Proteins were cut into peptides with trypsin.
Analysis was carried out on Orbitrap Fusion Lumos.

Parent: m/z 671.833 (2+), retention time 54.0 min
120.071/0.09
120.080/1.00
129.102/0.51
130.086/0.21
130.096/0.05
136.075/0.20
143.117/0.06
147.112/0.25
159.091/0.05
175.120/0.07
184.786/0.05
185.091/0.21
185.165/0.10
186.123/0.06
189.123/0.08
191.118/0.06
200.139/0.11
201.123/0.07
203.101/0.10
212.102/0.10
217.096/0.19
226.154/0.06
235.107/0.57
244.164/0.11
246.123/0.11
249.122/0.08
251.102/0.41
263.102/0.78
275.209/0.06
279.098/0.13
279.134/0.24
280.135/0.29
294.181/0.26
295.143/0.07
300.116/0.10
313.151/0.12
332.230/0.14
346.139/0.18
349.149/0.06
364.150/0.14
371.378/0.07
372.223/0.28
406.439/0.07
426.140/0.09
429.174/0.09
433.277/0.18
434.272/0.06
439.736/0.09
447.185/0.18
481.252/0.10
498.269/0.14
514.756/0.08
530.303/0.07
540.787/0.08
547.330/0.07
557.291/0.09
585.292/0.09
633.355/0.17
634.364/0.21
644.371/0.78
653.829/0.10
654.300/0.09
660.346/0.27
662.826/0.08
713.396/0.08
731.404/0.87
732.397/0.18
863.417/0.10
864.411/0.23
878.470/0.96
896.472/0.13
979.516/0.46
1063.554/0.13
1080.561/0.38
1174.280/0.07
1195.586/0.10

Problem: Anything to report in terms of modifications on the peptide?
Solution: None.

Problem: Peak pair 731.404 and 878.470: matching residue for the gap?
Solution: A difference of 147.066 is observed; it matches phenylalanine (F), residue mass 147.068.

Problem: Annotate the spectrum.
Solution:
- 120.08: imm(F)
- 129.10: y1-H2O
- 130.09: y1-NH3
- 147.11: y1
- 185.09: int SP
- 186.12: int GK
- 203.10: int TT
- 212.10: int PN
- 235.11: a2
- 249.12: int TF
- 263.10: b2
- 275.21: y2
- 313.15: int PNT
- 332.23: y3
- 346.14: b3-H2O
- 364.15: b3
- 433.28: y4
- 439.74: y8^2+
- 447.19: b4-H2O
- 481.25: y9-H2O^2+
- 498.27: int PNTGK
- 540.79: y10^2+
- 644.37: y6
- 662.83: parent-H2O^2+
- 713.40: y7-H2O
- 731.40: y7
- 878.47: y8
- 979.52: y9
- 1063.55: y10-NH3
- 1080.56: y10
- 1195.59: y11

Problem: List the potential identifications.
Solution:
1. FDTTFSPNTGKK: 99%

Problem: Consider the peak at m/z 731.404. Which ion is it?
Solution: m/z 731.404: y7, the last 7 residues (SPNTGKK), charge 1+.

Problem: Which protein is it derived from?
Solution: Non-selective voltage-gated ion channel VDAC2 (VDAC2, P45880), residues 110 to 121.